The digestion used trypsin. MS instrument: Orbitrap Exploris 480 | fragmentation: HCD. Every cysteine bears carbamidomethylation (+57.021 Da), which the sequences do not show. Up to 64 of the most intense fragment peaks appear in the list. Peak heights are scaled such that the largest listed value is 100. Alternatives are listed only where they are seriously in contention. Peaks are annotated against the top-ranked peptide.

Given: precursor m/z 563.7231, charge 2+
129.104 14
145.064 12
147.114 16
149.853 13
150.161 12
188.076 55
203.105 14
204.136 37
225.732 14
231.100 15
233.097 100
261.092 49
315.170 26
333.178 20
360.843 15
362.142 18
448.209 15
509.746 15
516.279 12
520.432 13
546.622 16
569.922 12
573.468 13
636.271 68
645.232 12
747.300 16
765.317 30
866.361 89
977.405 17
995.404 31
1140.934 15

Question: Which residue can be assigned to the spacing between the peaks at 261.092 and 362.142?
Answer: Observed 101.050, residue mass 101.048, matched to threonine (T).

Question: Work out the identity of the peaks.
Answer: y1 +K at 147.11 | y2 +G at 204.14 | y3 +E at 333.18 | y4 +D at 448.21 | y6 +GM at 636.27 | y7 +E at 765.32 | y8 +T at 866.36 | y9 +E at 995.40 | b2 +ME at 261.09 | b3 +T at 362.14 | y1-18 at 129.10 | y3-18 at 315.17 | y7-18 at 747.30 | y9-18 at 977.41 | a2 at 233.10 | internal-ET-28 at 203.11 | internal-ET at 231.10

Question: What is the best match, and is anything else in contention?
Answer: METEGMDEGK (confidence 99%)

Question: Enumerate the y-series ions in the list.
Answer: y1, y2, y3, y4, y6, y7, y8 and y9.

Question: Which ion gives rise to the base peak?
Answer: Ion: a2. m/z: 233.097. Corresponds to the first 2 residues (ME), charge 1+, minus CO.

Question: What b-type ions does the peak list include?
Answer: b2 and b3.

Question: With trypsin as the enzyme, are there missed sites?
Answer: It has none.